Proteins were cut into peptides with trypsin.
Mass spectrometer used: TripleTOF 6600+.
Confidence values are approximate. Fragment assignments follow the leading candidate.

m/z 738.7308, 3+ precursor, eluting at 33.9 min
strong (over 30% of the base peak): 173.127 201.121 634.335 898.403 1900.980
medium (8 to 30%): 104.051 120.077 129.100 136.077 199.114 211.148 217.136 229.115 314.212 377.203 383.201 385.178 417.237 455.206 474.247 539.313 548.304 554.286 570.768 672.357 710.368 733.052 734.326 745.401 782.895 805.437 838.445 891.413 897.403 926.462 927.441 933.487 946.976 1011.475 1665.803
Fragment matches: b2 201.121, y16 1900.980, y16(3+) 634.335, a2 173.127, y14(2+) 838.445, b3 314.212, y3 377.203, b5 539.313, precursor-17(3+) 733.052
Top hit: SLLPQLLDNLSNTNKWTEK - 0.60
Observed mass: 2213.171 Da